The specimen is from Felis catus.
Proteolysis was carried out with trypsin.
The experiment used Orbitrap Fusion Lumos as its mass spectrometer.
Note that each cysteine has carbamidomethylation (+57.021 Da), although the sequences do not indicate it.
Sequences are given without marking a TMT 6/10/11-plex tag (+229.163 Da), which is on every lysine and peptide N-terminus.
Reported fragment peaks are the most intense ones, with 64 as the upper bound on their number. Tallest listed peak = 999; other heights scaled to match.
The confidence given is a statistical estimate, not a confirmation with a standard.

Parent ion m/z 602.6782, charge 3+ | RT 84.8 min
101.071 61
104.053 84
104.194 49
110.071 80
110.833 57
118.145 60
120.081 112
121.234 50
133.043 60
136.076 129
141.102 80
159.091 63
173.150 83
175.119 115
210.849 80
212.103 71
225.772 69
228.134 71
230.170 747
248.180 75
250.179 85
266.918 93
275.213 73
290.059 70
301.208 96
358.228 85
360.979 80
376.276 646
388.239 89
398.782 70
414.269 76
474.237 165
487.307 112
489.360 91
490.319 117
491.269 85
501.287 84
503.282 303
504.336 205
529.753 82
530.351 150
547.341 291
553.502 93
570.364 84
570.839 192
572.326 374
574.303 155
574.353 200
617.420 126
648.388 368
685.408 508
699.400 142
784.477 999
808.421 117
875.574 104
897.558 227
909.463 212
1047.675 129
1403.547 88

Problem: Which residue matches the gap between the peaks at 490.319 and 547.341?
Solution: The interval measures 57.022 and matches glycine (G), residue mass 57.021.

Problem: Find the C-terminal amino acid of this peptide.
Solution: Lysine, symbol K.

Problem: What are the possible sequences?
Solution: QVDIVITCTGNK
Est. probability: 99%

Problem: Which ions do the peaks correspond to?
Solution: 101.071 -> immonium Q | 133.043 -> immonium C(cam) | 230.170 -> tag ion | 358.228 -> b1 | 376.276 -> y1 | 474.237 -> int VITC | 490.319 -> y2 | 547.341 -> y3 | 572.326 -> b3 | 648.388 -> y4 | 685.408 -> b4 | 784.477 -> b5 | 808.421 -> y5 | 897.558 -> b6 | 909.463 -> y6

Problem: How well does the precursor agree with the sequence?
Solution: Using the theoretical m/z of 602.6780, one obtains an error of +0.3 ppm.

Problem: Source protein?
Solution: S-adenosyl-L-homocysteine hydrolase NAD binding domain-containing protein (AHCYL2, A0ABI7WU73), residues 345 to 356.